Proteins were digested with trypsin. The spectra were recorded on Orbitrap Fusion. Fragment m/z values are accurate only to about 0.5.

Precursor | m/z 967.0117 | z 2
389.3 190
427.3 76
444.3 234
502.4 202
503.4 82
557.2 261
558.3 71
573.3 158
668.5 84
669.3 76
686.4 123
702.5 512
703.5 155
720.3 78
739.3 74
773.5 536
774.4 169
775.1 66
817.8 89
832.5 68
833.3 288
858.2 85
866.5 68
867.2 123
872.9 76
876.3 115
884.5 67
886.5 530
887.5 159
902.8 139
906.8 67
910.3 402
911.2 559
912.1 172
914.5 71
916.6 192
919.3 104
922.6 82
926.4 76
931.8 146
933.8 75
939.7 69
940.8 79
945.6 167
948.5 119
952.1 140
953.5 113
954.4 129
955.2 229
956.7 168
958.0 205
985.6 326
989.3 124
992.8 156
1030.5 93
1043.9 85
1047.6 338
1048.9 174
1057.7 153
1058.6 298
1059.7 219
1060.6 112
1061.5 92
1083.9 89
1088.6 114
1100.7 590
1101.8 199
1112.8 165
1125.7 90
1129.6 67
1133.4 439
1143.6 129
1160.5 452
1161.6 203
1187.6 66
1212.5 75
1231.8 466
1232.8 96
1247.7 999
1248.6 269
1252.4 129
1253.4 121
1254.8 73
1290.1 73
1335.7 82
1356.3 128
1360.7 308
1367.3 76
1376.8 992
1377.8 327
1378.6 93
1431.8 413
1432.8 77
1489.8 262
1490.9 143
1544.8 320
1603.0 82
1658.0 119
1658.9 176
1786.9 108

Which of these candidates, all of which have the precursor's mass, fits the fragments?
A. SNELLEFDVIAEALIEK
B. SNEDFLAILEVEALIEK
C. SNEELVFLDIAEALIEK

Candidate A.

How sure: confident, 99%
Ions assigned: 389.3 y(3), 427.3 b(4)-17, 444.3 b(4), 502.4 y(4), 503.4 y(4) iso1, 573.3 y(5), 668.5 b(6)-18, 686.4 b(6), 702.5 y(6), 703.5 y(6) iso1, 773.5 y(7), 774.4 y(7) iso1, 833.3 b(7), 866.5 y(15)(2+), 886.5 y(8), 887.5 y(8) iso1, 914.5 y(16)-18(2+), 948.5 b(8), 958.0 prec-18(2+), 985.6 y(9), 1030.5 b(9)-17, 1047.6 b(9), 1100.7 y(10), 1101.8 y(10) iso1, 1143.6 b(10)-17, 1160.5 b(10), 1161.6 b(10) iso1, 1231.8 b(11), 1232.8 b(11) iso1, 1247.7 y(11), 1248.6 y(11) iso1, 1360.7 b(12), 1376.8 y(12), 1377.8 y(12) iso1, 1431.8 b(13), 1432.8 b(13) iso1, 1489.8 y(13), 1490.9 y(13) iso1, 1544.8 b(14), 1603.0 y(14), 1658.0 b(15), 1786.9 b(16)